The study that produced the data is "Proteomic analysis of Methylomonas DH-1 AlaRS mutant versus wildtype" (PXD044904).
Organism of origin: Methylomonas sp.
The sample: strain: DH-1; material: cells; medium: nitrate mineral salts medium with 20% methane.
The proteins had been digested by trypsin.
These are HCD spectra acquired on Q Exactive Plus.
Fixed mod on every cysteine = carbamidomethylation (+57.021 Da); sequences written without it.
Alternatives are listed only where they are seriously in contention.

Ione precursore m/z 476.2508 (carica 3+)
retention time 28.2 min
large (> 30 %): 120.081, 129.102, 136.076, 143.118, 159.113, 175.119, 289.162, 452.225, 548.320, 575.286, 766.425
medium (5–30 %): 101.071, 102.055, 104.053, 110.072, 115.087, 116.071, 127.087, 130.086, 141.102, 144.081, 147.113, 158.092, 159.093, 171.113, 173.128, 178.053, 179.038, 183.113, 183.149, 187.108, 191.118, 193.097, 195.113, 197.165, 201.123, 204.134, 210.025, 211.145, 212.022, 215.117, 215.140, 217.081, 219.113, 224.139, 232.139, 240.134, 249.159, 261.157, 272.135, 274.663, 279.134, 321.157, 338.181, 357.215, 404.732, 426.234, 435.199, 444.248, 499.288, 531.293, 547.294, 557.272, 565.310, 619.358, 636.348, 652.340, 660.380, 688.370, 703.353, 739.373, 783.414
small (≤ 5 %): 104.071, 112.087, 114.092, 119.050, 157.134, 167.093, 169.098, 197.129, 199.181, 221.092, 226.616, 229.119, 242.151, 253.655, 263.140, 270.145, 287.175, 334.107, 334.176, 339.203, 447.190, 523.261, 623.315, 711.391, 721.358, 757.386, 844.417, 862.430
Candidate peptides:
* KLDSMISSLYGGR (prob. 99%)
Monoisotopic mass: 1425.7286 Da
Error: +1.4 ppm
Intensity explained: 40%
Bond coverage: 10 of 12
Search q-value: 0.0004
Observed mass: 1425.731 Da
Interpreted peaks:
452.23 → y4
136.08 → imm Y
289.16 → y3
175.12 → y1
575.29 → b5
739.37 → y7
565.31 → y5
652.34 → y6
158.09 → y1-NH3
272.14 → y3-NH3
435.20 → y4-NH3
104.05 → imm M
557.27 → b5-H2O
688.37 → b6
426.23 → b4-H2O
215.12 → y2-NH3
444.25 → b4
357.22 → b3
232.14 → y2
547.29 → a5
334.18 → int(LYG)
721.36 → y7-H2O
226.62 → y4++
112.09 → imm R-NH3
862.43 → b8
447.19 → int(LDSM)
334.11 → int(DSM)
339.20 → b3-H2O
844.42 → b8-H2O
757.39 → b7-H2O